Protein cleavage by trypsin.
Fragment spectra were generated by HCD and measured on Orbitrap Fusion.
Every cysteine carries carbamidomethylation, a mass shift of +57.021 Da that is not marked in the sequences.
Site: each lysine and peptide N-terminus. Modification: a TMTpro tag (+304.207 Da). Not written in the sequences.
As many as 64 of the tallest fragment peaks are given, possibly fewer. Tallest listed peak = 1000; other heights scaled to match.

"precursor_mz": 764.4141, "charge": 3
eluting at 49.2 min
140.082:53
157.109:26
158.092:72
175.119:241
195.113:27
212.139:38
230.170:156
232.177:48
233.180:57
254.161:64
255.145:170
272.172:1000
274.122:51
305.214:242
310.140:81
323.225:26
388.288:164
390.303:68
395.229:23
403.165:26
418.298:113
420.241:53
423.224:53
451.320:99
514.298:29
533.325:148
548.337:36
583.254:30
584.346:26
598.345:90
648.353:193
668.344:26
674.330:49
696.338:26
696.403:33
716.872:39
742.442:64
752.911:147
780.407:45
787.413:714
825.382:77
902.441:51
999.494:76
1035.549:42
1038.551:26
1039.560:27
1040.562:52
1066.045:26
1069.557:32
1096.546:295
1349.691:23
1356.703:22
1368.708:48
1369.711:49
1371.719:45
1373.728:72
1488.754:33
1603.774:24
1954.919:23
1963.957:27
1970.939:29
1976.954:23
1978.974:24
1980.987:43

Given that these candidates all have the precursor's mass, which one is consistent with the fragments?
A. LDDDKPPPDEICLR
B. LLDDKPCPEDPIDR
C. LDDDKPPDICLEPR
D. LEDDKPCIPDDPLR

Answer: C
For the b and y ions, the match counts are 8 for A, 2 for B, 13 for C and 2 for D.

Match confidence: 99%
Fragment annotation:
y1-H2O	157.11
y1-NH3	158.09
y1	175.12
internal PP	195.11
y2-H2O	254.16
y2-NH3	255.15
y2	272.17
internal IC	274.12
cleaved tag	305.21
internal PPD	310.14
a1	390.30
internal CLE	403.17
b1	418.30
internal PPDI	423.22
y4	514.30
b2	533.33
internal DK	548.34
internal PPDIC	583.25
b5²⁺	598.35
b3	648.35
y5	674.33
internal PPDICL	696.34
internal DKPP	742.44
b8²⁺	752.91
y6	787.41
y7	902.44
y8	999.49
y9	1096.55